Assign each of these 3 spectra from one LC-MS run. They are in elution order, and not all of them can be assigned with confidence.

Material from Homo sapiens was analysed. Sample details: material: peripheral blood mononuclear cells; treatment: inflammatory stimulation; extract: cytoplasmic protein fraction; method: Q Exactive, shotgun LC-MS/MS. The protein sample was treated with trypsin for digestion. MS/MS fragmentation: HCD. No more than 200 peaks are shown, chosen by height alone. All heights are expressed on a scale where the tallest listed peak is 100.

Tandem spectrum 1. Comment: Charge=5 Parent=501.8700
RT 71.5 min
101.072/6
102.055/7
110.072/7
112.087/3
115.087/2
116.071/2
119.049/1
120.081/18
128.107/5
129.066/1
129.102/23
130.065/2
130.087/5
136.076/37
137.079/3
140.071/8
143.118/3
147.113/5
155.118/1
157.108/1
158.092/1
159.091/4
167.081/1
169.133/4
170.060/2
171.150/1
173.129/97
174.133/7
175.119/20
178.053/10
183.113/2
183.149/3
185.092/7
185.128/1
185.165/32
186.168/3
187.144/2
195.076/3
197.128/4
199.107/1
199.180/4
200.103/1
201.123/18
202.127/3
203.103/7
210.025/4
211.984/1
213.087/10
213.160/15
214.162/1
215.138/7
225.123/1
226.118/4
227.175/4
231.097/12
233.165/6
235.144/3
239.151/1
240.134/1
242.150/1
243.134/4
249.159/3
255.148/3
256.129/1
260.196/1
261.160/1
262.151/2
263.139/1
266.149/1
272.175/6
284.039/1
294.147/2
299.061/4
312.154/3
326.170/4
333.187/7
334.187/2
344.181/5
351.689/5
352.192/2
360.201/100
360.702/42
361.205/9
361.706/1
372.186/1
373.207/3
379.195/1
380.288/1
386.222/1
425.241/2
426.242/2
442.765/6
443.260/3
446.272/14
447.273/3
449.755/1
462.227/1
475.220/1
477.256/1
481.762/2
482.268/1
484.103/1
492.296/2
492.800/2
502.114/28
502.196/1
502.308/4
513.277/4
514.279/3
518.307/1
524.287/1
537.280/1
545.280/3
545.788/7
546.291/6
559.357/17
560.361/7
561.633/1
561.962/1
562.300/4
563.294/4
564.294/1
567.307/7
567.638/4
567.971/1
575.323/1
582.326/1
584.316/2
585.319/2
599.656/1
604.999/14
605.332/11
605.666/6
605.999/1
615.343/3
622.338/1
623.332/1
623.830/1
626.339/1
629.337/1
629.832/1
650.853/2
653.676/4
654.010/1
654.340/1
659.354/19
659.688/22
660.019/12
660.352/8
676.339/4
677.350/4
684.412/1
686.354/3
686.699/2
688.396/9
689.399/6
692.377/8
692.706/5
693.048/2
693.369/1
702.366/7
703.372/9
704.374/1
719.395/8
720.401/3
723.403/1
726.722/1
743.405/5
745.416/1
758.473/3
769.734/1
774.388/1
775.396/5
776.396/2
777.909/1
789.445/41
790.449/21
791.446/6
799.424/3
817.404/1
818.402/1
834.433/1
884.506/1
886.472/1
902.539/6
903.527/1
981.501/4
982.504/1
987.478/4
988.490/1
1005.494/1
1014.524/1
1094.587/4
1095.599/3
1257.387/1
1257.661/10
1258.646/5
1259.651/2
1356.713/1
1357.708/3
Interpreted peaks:
175.12,y1
622.34,y4
719.40,y5
360.20,y5++
481.76,y7++
545.79,y8++
524.29,y12+++
567.31,y13+++
605.00,y14+++
659.35,y15+++
692.38,y16+++
201.12,b2
157.11,y1-H2O
158.09,y1-NH3
477.26,y3-NH3
702.37,y5-NH3
351.69,y5-NH3++
183.11,b2-H2O
312.15,b3-H2O
537.28,b9-H2O++
173.13,a2
185.09,int. DP-CO
203.10,int. ET-CO
213.09,int. DP
215.14,int. LE-CO
225.12,int. LE-H2O
226.12,int. PQ
231.10,int. ET
235.14,int. VY-CO
242.15,int. LQ
243.13,int. LE
263.14,int. VY
326.17,int. LET-H2O
344.18,int. LET
372.19,int. QKD
513.28,int. LERN
545.28,int. PQYR
562.30,int. YLER
582.33,int. PLQKD
101.07,Q immonium
102.06,E immonium
112.09,R-NH3 immonium
136.08,Y immonium
137.08,Y immonium iso1
174.13,a2 iso1
202.13,b2 iso1
352.19,y5-NH3++ iso1
360.70,y5++ iso1
361.21,y5++ iso2
361.71,y5++ iso3
514.28,int. LERN iso1
546.29,y8++ iso1
567.64,y13+++ iso1
567.97,y13+++ iso2
605.33,y14+++ iso1
605.67,y14+++ iso2
606.00,y14+++ iso3
659.69,y15+++ iso1
660.02,y15+++ iso2
660.35,y15+++ iso3
692.71,y16+++ iso1
720.40,y5 iso1
Candidate: SLETVYLERNPLQKDPQYRR - very high, 99%
Formula: C110H177N33O34; Bond coverage: 11 of 19; Protein's organism: Homo sapiens

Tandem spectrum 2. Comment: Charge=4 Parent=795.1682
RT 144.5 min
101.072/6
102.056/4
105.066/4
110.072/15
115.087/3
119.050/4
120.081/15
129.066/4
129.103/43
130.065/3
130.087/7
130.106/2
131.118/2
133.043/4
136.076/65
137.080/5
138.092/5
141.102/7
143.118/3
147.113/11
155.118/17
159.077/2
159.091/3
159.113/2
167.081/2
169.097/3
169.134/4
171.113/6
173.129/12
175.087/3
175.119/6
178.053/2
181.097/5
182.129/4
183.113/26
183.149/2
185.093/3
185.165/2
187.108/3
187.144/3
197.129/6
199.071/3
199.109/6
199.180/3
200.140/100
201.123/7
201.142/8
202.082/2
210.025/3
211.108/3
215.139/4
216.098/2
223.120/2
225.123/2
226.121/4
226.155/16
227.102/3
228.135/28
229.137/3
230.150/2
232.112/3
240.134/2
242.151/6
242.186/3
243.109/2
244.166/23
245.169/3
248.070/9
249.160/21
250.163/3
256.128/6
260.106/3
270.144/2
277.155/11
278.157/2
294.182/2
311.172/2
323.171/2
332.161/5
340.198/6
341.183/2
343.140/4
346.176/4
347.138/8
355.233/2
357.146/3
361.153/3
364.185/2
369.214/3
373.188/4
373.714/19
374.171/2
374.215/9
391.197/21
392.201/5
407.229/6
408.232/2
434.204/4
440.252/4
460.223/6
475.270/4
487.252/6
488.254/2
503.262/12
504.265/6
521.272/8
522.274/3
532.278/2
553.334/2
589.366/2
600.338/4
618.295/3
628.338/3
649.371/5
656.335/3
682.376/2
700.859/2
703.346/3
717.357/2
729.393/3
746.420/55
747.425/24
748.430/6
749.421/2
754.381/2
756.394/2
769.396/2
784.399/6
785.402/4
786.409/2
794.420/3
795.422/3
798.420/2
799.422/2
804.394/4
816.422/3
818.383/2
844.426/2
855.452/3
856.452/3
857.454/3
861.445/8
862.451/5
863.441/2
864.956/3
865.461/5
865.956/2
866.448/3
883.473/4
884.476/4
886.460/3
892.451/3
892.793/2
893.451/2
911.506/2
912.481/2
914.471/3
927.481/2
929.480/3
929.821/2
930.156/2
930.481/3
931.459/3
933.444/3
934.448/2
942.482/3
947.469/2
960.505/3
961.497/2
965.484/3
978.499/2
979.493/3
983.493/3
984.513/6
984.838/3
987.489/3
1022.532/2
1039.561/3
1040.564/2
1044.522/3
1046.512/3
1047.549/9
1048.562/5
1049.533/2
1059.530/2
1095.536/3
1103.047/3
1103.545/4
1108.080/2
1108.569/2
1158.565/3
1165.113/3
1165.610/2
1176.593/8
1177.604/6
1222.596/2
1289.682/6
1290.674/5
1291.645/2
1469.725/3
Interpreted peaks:
147.11,y1
244.17,y2
407.23,y3
521.27,y4
649.37,y5
746.42,y6
373.71,y6++
861.45,y7
1047.55,y9
1176.59,y10
1289.68,y11
864.96,y15++
1108.08,y19++
228.14,b2
391.20,b3
886.46,b23+++
129.10,y1-H2O
130.09,y1-NH3
226.16,y2-H2O
503.26,y4-H2O
729.39,y6-NH3
844.43,y7-NH3
700.86,y12-NH3++
211.11,b2-NH3
373.19,b3-H2O
374.17,b3-NH3
487.25,b4-NH3
200.14,a2
159.11,int. SV-CO
169.10,int. SV-H2O
171.11,int. PT-CO
173.13,int. LS-CO
181.10,int. PT-H2O
183.11,int. LS-H2O
187.11,int. SV
187.14,int. TL-CO
197.13,int. TL-H2O
199.11,int. PT
201.12,int. LS
215.14,int. TL
232.11,int. C[Carbamidomethyl]V-CO
242.15,int. LQ
242.19,int. LK
248.07,int. SC[Carbamidomethyl]
249.16,int. LY-CO
260.11,int. C[Carbamidomethyl]V
277.16,int. LY
340.20,int. PKN
341.18,int. DKP
346.18,int. YLS-H2O
347.14,int. SC[Carbamidomethyl]V
355.23,int. LQL
361.15,int. LSC[Carbamidomethyl]
364.19,int. YLS
440.25,int. PTLQ
460.22,int. LSC[Carbamidomethyl]V
553.33,int. PTLQL
682.38,int. PTLQLE
101.07,Q immonium
102.06,E immonium
133.04,C(cam) immonium
136.08,Y immonium
130.11,y1-H2O iso1
137.08,Y immonium iso1
201.14,a2 iso1
229.14,b2 iso1
245.17,y2 iso1
250.16,int. LY-CO iso1
278.16,int. LY iso1
374.22,y6++ iso1
392.20,b3 iso1
408.23,y3 iso1
488.25,b4-NH3 iso1
504.27,y4-H2O iso1
522.27,y4 iso1
747.43,y6 iso1
748.43,y6 iso2
862.45,y7 iso1
865.46,y15++ iso1
865.96,y15++ iso2
1177.60,y10 iso1
1290.67,y11 iso1
Candidate: NLYLSC[Carbamidomethyl]VLKDDKPTLQLESVDPKNYPK - very high, 99%
Formula: C142H229N35O45S; Bond coverage: 14 of 26; Protein's organism: Homo sapiens

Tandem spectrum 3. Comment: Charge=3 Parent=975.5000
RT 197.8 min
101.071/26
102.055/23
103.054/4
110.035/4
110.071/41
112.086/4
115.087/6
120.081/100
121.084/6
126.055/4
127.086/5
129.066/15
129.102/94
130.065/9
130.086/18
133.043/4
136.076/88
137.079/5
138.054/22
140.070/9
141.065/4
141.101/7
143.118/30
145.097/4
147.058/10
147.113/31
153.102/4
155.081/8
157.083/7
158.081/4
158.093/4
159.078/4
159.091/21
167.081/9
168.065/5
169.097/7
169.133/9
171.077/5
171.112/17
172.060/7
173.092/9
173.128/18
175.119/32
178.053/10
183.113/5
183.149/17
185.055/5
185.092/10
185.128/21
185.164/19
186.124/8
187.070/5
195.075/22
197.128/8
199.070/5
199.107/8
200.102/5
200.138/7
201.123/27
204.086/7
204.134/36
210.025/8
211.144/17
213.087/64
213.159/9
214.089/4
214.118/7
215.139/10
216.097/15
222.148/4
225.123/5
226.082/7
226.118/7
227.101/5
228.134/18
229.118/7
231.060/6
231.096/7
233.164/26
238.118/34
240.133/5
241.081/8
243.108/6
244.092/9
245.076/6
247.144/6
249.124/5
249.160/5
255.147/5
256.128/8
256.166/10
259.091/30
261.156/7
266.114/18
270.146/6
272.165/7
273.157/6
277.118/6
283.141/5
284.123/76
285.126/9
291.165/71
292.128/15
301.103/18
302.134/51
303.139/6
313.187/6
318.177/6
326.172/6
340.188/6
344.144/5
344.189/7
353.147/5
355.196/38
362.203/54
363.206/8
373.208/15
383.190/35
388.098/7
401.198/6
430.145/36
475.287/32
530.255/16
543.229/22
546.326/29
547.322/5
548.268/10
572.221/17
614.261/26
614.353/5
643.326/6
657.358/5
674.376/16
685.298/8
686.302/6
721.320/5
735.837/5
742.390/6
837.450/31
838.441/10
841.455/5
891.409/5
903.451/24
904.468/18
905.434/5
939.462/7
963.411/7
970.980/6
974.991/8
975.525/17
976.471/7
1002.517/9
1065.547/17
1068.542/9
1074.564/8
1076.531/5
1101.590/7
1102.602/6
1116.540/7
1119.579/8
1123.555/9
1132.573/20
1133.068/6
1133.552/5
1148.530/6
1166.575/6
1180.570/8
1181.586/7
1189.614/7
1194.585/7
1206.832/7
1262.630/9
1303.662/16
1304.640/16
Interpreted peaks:
147.11,y1
204.13,y2
291.17,y3
362.20,y4
475.29,y5
546.33,y6
674.38,y7
837.45,y8
1065.55,y10
1180.57,y11
231.10,b2
302.13,b3
401.20,b4
548.27,b5
1303.66,b12
129.10,y1-H2O
130.09,y1-NH3
186.12,y2-H2O
273.16,y3-H2O
344.19,y4-H2O
173.09,y4-NH3++
657.36,y7-NH3
1123.56,y21-NH3++
213.09,b2-H2O
284.12,b3-H2O
383.19,b4-H2O
530.26,b5-H2O
643.33,b12-H2O++
742.39,b14-H2O++
1116.54,b20-H2O++
102.06,a1
373.21,a4
141.07,int. AS-H2O
143.12,int. AV-CO
159.08,int. AS
171.11,int. AV
173.13,int. IS-CO
183.11,int. IS-H2O
185.13,int. AL
200.10,int. QA
200.14,int. IN-CO
201.12,int. IS
214.12,int. VN
216.10,int. ASG
228.13,int. IN
229.12,int. DL
231.06,int. DD
243.11,int. NQ
244.09,int. QD
247.14,int. VF
256.17,int. ALA
292.13,int. YQ
313.19,int. VVN
318.18,int. AVF
344.14,int. DDL
101.07,Q immonium
112.09,R-NH3 immonium
120.08,F immonium
136.08,Y immonium
121.08,F immonium iso1
137.08,Y immonium iso1
214.09,b2-H2O iso1
285.13,b3-H2O iso1
303.14,b3 iso1
363.21,y4 iso1
Candidate: ETAVFINISRGDVVNQDDLYQALASGK picked at isotope +1 - low, 55% / ETAVFIN[Deamidated]ISRGDVVNQDDLYQALASGK - very low, 15% / ETAVFINISRGDVVN[Deamidated]QDDLYQALASGK - very low, 10%
Protein's organism: Homo sapiens